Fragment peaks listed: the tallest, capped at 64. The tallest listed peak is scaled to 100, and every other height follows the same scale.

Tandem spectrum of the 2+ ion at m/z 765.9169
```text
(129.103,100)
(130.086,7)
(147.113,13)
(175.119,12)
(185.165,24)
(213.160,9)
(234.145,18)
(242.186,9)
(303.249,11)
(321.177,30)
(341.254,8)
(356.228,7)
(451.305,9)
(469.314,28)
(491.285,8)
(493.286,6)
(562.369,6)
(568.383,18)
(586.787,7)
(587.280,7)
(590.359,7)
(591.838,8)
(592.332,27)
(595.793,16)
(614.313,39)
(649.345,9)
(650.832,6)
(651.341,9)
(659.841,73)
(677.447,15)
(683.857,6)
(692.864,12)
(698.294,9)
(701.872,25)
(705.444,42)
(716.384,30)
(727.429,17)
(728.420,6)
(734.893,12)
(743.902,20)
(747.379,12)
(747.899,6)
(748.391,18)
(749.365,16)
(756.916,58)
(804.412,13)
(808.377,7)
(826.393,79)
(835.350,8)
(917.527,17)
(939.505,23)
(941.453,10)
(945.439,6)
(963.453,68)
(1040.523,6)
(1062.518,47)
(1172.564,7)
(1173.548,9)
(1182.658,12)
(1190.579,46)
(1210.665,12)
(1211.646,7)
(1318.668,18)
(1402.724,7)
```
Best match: VLKQVHPDTGISSK + a sodium ion in place of a proton (+21.982 Da) (site open) (confidence 90%)
Fragment annotation:
* 129.10 = y1-H2O
* 130.09 = y1-NH3
* 147.11 = y1
* 185.17 = a2
* 213.16 = b2
* 234.15 = y2
* 242.19 = int(LK)
* 321.18 = y3
* 341.25 = b3
* 356.23 = int(KQV)
* 451.31 = b4-H2O
* 469.31 = b4
* 491.29 = y5
* 493.29 = int(KQVH)
* 568.38 = b5
* 586.79 = y11-H2O^2+
* 587.28 = y11-NH3^2+
* 592.33 = y6
* 595.79 = y11^2+
* 649.35 = b12^2+
* 650.83 = y12-H2O^2+
* 659.84 = y12^2+
* 677.45 = a6
* 683.86 = b13-H2O^2+
* 692.86 = b13^2+
* 705.44 = b6
* 716.38 = y13^2+
* 756.92 = prec-H2O^2+
* 808.38 = y8-H2O
* 826.39 = y8
* 939.51 = b8
* 945.44 = y9-H2O
* 963.45 = y9
* 1062.52 = y10
* 1172.56 = y11-H2O
* 1173.55 = y11-NH3
* 1182.66 = a11
* 1190.58 = y11
* 1210.67 = b11
* 1318.67 = y12

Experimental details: Sampled organism(s): Homo sapiens. The study asks how pediatric glioma histone H3.3 mutations (K27M, G34R, G34V) affect histone modifications alongside aberrant DNA repair. U2OS cells expressing SNAP-tagged wild-type or mutant H3.3 were extracted, and histone bands were profiled for post-translational modifications by label-free LC-MS/MS, with solvent blanks included. Experimental condition: strain: U2OS; material: cells (histone gel bands from total extract). Proteins were digested with trypsin. Fragmentation by HCD; spectra measured on Q Exactive HF.